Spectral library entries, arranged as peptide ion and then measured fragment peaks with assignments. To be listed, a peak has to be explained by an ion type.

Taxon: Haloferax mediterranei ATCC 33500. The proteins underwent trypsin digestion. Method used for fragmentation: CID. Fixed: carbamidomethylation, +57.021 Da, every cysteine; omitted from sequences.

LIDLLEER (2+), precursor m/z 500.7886
86.095 | 97 (L/I immonium)
175.118 | 5 (y1)
199.181 | 100 (a2)
227.174 | 19 (b2)
304.166 | 9 (y2)
342.201 | 27 (b3)
416.176 | 7 (y3-NH3)
433.201 | 17 (y3)
455.288 | 8 (b4)
546.287 | 15 (y4)
659.365 | 17 (y5)
757.367 | 4 (y6-NH3)
774.398 | 58 (y6)
887.487 | 12 (y7)
Probability correct: 99%

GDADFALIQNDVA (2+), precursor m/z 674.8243
72.080 | 100 (V immonium)
84.044 | 17 (Q-NH3 immonium)
86.094 | 37 (L/I immonium)
120.079 | 21 (F immonium)
145.058 | 15 (a2)
189.123 | 32 (y2)
334.140 | 16 (internal ADF)
358.137 | 24 (internal QND)
359.121 | 27 (b4)
457.201 | 27 (internal QNDV)
471.223 | 17 (internal IQND)
488.171 | 20 (b5-H2O)
506.184 | 37 (b5)
528.236 | 28 (y5-H2O)
546.250 | 33 (y5)
577.223 | 51 (b6)
659.340 | 13 (y6)
690.309 | 34 (b7)
803.393 | 17 (b8)
1160.518 | 32 (b11)
Probability correct: 99%

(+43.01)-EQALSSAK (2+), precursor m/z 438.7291
84.043 | 82 (E-H2O immonium)
84.080 | 19 (K-NH3 immonium)
86.095 | 59 (L/I immonium)
101.070 | 73 (Q immonium)
102.055 | 88 (E immonium)
145.062 | 18 (a1)
147.112 | 22 (y1)
173.055 | 65 (b1)
301.112 | 58 (b2)
305.181 | 41 (y3)
352.697 | 79 (y7^2)
372.146 | 50 (b3)
392.214 | 64 (y4)
505.298 | 60 (y5)
576.333 | 100 (y6)
687.366 | 15 (y7-NH3)
704.393 | 46 (y7)
Probability correct: 90%